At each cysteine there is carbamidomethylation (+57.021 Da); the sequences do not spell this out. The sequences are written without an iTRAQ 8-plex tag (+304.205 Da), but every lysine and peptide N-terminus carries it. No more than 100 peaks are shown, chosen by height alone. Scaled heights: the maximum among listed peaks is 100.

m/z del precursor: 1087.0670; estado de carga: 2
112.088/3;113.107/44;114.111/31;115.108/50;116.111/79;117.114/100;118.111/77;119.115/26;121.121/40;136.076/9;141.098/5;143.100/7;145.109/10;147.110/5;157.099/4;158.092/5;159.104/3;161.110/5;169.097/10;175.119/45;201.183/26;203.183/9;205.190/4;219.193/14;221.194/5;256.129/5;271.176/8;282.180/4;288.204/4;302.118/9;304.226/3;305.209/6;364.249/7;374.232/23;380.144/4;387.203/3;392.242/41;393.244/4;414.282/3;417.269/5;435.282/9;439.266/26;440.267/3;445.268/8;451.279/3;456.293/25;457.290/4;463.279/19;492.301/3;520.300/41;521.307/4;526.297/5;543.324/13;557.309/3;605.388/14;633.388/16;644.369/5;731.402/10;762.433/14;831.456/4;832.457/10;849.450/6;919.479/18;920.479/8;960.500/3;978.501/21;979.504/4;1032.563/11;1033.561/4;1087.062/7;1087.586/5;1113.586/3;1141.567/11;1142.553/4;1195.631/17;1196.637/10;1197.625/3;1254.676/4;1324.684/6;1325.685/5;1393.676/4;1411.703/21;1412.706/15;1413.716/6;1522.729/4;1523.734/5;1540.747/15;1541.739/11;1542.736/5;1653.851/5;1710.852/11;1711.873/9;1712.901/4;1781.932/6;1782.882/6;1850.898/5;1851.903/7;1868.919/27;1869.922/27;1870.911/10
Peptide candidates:
1. SAGIESEYLSTSTSPALR, near certain
Modified residues: only the fixed ones
Molecular formula: C86[13C]7H153N24[15N]O34
Theoretical neutral mass: 2172.1217 Da
Precursor error: -1.0 ppm
Share of listed intensity explained: 79%
Protein match: Transmembrane protein (PTTT1_LOCUS11522, A0A8J9T1E5)
Precursor neutral mass: 2172.119 Da
Residues whose order the peaks leave open: P15-A16
Identified fragments:
* 117.114 = reporter ion
* 116.111 = reporter ion
* 118.111 = reporter ion
* 115.108 = reporter ion
* 175.119 = y_1
* 113.107 = reporter ion
* 392.242 = b_1
* 520.300 = b_3
* 121.121 = reporter ion
* 114.111 = reporter ion
* 119.115 = reporter ion
* 439.266 = y_4-NH3
* 456.293 = y_4
* 978.501 = b_7
* 1411.703 = y_13
* 463.279 = b_2
* 919.479 = y_9
* 1195.631 = y_11
* 633.388 = b_4
* 1540.747 = y_14
* 1412.706 = y_13 M+1
* 605.388 = a_4
* 762.433 = b_5
* 543.324 = y_5
* 1541.739 = y_14 M+1
* 1141.567 = b_8
* 1032.563 = y_10
* 1710.852 = y_16
* 1196.637 = y_11 M+1
* 169.097 = internal PA
* 731.402 = y_7
* 832.457 = y_8
* 435.282 = a_2
* 136.076 = immonium Y
* 271.176 = y_2-NH3
* 445.268 = b_2-H2O
* 920.479 = y_9 M+1
* 1087.062 = prec++
* 364.249 = a_1
* 1324.684 = y_12
* 849.450 = b_6
* 1413.716 = y_13 M+2
* 1542.736 = y_14 M+2
* 526.297 = y_5-NH3
* 256.129 = internal SPA
* 1325.685 = y_12 M+1
* 1653.851 = y_15
* 1523.734 = y_14-NH3
* 644.369 = y_6
* 158.092 = y_1-NH3
* 1033.561 = y_10 M+1
* 282.180 = internal PAL
* 1522.729 = y_14-H2O
* 288.204 = y_2
* 979.504 = b_7 M+1
* 831.456 = b_6-H2O
* 393.244 = b_1 M+1
* 380.144 = internal SEY
* 1254.676 = b_9
* 1393.676 = y_13-H2O
* 521.307 = b_3 M+1
* 960.500 = b_7-H2O
* 112.088 = immonium R-NH3
* 440.267 = y_4-NH3 M+1
* 492.301 = a_3

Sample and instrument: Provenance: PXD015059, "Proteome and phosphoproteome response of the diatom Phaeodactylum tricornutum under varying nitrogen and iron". This sample is of Phaeodactylum tricornutum origin. Recorded for this sample: material: cells. Proteolysis was carried out with trypsin. MS used: LTQ Orbitrap Velos.